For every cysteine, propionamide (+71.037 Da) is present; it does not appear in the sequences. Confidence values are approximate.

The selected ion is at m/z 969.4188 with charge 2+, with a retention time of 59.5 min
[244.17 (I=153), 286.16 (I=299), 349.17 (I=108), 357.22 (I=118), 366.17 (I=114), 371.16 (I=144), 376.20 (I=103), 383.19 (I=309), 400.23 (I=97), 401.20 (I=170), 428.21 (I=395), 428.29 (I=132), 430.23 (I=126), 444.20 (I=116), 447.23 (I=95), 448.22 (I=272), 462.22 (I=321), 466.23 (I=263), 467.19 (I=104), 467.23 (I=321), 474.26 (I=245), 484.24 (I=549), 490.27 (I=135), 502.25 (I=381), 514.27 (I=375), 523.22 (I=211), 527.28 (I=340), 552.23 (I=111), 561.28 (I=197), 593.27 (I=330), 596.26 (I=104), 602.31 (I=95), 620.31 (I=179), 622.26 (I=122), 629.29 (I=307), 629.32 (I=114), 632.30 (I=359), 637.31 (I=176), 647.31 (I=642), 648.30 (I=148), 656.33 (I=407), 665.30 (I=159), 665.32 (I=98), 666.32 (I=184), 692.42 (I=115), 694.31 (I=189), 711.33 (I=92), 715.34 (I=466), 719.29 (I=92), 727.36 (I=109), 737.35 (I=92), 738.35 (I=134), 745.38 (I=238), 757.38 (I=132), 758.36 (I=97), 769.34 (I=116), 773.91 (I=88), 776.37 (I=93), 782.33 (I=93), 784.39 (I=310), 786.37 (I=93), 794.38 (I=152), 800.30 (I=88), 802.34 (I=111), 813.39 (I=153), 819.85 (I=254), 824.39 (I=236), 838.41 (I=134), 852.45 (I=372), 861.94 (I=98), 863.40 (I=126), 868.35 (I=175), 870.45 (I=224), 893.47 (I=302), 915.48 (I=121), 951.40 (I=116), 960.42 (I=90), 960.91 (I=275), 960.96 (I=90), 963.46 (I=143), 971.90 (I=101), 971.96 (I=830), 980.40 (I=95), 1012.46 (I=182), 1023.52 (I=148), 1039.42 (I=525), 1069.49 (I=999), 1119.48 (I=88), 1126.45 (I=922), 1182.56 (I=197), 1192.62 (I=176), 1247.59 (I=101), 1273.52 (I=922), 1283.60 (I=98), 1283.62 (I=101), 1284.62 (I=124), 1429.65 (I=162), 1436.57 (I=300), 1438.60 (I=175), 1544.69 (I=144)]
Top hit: EGITTYFSGNCTMEDAK
Chance of being right: 99%
Mods: only the fixed ones | Elemental formula: C81H124N20O31S2 | Precursor error: +2.5 ppm | Matched intensity: 32% | Cleavages seen: 10 of 16 | Protein match: Dipeptidyl peptidase 3 (DPP3, Q9NY33) | Protein positions: 166-182 | Organism: Homo sapiens | Precursor neutral mass: 1936.823 Da | Order not fixed by the main ion series: E1-I3, G9-N10, E14-K17
Peaks accounted for:
* 383.19 = b4-H2O
* 401.20 = b4
* 444.20 = y4-H2O
* 462.22 = y4
* 474.26 = a5
* 484.24 = b5-H2O
* 502.25 = b5
* 593.27 = y5
* 647.31 = b6-H2O
* 665.32 = b6
* 694.31 = y6
* 794.38 = b7-H2O
* 819.85 = y14(2+)
* 868.35 = y7
* 960.42 = parent-H2O(2+)
* 960.91 = parent-NH3(2+)
* 1039.42 = y9
* 1126.45 = y10
* 1273.52 = y11
* 1436.57 = y12
Likely interfering peptide: NLEAVETLGSTSTICSDK, charge 2, m/z 969.97; its peaks: y3 349.17, b4 428.21, y4 523.22, b5 527.28, b6 656.33, y6 737.35, b7 757.38, y7 824.39, y9 1012.46, y10 1069.49, y12 1283.62

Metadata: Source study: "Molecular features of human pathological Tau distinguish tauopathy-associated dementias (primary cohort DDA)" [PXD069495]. Organism(s): Homo sapiens. Recorded for this sample: material: cerebral cortex; clinical group: Alzheimer disease; extract: sarkosyl-insoluble fraction. The enzyme used for digestion was trypsin. MS used: timsTOF Pro.